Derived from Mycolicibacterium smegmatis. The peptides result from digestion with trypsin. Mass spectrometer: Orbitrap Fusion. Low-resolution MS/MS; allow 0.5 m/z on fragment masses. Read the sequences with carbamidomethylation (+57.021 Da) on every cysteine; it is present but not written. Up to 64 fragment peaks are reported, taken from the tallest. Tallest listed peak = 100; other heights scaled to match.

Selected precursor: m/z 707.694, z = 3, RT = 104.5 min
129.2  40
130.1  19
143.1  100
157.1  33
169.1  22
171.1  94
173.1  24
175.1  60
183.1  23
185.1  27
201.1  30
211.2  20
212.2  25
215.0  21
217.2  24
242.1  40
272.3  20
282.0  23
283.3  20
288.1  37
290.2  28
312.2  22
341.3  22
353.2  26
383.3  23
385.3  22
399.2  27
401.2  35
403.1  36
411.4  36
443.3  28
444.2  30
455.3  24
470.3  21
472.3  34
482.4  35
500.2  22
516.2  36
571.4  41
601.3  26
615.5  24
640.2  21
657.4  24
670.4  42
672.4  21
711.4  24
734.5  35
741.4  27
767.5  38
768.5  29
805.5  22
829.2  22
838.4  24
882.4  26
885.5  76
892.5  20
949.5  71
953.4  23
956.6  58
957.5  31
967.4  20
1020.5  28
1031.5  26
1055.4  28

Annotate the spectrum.
a2: 143.1
y1-H2O: 157.1
b2: 171.1
y1: 175.1
b3: 242.1
y2: 290.2
y3-H2O: 385.3
y3: 403.1
y4: 516.2
b6: 571.4
b13^2: 615.5
b7: 670.4
y6: 734.5
b8: 741.4
y7: 805.5
y8: 892.5
y9: 949.5
y10: 1020.5

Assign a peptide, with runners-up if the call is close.
AVATDLVAQTMAGSAAM[Oxidation]LLDR
Reliability: confident, 99%

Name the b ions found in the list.
b2, b3, b6, b7, b8 and b13.

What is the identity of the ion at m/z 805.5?
m/z 805.5 = y7; the last 7 residues (AAMLLDR), charge 1+.

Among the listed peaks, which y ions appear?
y1, y2, y3, y4, y6, y7, y8, y9 and y10.

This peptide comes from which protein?
Pyrroline-5-carboxylate reductase (proC, I7F763), residues 201 to 221.